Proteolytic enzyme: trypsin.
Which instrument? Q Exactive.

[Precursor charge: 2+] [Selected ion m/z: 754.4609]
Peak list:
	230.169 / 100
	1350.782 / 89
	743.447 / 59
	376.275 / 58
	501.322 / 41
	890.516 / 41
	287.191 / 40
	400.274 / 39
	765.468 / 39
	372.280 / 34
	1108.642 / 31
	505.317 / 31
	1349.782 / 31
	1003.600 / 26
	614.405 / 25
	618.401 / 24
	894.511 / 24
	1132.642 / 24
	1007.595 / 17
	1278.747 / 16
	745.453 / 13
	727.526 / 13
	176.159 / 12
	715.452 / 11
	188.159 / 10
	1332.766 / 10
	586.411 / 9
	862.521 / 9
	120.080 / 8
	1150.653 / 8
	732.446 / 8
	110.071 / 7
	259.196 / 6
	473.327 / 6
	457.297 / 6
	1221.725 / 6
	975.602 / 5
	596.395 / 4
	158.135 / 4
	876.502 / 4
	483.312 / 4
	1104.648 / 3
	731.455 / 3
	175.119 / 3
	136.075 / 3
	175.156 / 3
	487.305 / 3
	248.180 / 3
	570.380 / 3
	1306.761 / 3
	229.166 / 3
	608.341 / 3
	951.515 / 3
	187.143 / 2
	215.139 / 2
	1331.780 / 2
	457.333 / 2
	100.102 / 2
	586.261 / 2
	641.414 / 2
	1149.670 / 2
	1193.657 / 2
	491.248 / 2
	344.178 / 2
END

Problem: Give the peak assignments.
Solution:
| m/z | ion |
|---|---|
| 376.275 | y1 |
| 505.317 | y2 |
| 618.401 | y3 |
| 765.468 | y4 |
| 894.511 | y5 |
| 1007.595 | y6 |
| 1108.642 | y7 |
| 1221.725 | y8 |
| 287.191 | b1 |
| 400.274 | b2 |
| 501.322 | b3 |
| 614.405 | b4 |
| 743.447 | b5 |
| 890.516 | b6 |
| 1003.600 | b7 |
| 1132.642 | b8 |
| 487.305 | y2-H2O |
| 876.502 | y5-H2O |
| 483.312 | b3-H2O |
| 596.395 | b4-H2O |
| 259.196 | a1 |
| 372.280 | a2 |
| 473.327 | a3 |
| 586.411 | a4 |
| 715.452 | a5 |
| 862.521 | a6 |
| 975.602 | a7 |
| 1104.648 | a8 |
| 745.453 | prec-H2O++ |
| 187.143 | int. IT-CO |
| 215.139 | int. IT |
| 344.178 | int. TLE |
| 491.248 | int. TLEF |
| 120.080 | Imm-F |
| 230.169 | tag ion |

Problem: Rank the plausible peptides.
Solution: [TMT6plex]-GITLEFLEK[TMT6plex] (99%)

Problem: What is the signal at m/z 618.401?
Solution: What appears at m/z 618.401 is y3, namely the last 3 residues (LEK), charge 1+.

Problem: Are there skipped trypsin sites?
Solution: No missed sites.

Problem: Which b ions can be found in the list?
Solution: b1, b2, b3, b4, b5, b6, b7 and b8.